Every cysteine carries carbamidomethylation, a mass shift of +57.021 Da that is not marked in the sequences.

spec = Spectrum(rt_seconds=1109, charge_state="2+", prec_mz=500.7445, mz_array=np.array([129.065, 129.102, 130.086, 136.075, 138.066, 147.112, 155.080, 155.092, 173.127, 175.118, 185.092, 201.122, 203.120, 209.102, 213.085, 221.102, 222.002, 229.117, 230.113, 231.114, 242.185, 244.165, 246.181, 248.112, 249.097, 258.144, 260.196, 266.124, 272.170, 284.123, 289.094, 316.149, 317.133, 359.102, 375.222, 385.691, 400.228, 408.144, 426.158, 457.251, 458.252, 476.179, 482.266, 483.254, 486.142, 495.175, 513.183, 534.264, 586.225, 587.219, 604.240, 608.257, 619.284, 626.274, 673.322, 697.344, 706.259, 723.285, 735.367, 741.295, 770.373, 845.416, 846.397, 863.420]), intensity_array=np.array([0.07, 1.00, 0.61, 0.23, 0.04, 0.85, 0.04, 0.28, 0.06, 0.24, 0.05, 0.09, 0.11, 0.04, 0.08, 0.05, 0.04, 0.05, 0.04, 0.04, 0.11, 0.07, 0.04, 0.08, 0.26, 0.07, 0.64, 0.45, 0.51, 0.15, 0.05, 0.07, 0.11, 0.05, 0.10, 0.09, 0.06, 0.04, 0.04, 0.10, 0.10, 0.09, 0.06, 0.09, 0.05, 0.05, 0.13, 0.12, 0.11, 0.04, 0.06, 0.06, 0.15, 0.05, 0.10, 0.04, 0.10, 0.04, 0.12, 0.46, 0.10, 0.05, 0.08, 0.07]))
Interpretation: HQCSIDLK (prob. 99%)
PTMs: only the fixed ones
Formula: C41H69N13O14S
Precursor error: -6.3 ppm
Bond coverage: 7 of 7
Fragment assignments:
mz,ion
147.112,y1 +K
260.196,y2 +L
375.222,y3 +D
735.367,y6 +CSI
863.420,y7 +Q
266.124,b2 +HQ
426.158,b3 +C
513.183,b4 +S
626.274,b5 +I
741.295,b6 +D
129.102,y1-H2O
130.086,y1-NH3
242.185,y2-H2O
845.416,y7-H2O
846.397,y7-NH3
248.112,b2-H2O
249.097,b2-NH3
408.144,b3-H2O
495.175,b4-H2O
608.257,b5-H2O
723.285,b6-H2O
173.127,int(SI-CO)
201.122,int(SI)
229.117,int(ID)
289.094,int(QC)
316.149,int(SID)
476.179,int(CSID)

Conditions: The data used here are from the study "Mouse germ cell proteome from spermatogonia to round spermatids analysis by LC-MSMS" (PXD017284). The sample was prepared from Mus musculus. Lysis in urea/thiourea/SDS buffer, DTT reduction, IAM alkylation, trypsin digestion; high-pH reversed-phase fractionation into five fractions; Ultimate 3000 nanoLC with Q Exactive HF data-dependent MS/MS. Sample conditions: material: male germ cells; fraction: fraction 1. The digest was prepared with trypsin. Instrument: Q Exactive HF; fragmentation: HCD.